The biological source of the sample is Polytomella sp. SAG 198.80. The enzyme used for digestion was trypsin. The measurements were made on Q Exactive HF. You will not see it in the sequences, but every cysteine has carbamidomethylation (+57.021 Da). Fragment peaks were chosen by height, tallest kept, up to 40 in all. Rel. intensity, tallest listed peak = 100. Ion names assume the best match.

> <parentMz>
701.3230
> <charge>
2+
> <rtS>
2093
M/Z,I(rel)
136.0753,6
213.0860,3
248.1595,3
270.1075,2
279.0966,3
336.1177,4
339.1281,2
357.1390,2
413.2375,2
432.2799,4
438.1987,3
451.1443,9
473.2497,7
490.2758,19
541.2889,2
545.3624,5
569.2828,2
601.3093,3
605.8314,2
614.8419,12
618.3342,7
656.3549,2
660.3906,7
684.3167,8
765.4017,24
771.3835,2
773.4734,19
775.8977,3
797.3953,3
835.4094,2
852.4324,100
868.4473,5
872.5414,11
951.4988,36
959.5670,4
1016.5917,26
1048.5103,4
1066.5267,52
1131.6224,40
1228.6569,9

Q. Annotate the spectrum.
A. 490.2758 y4; 618.3342 y5 +Q; 765.4017 y6 +F; 852.4324 y7 +S; 951.4988 y8 +V; 1066.5267 y9 +D; 336.1177 b3 +DGY; 451.1443 b4 +D; 473.2497 y4-NH3; 601.3093 y5-NH3; 835.4094 y7-NH3; 1048.5103 y9-H2O; 279.0966 int YD; 136.0753 imm(Y)

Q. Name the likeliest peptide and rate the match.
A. {"DGYDVSFQPAFR": "99%"}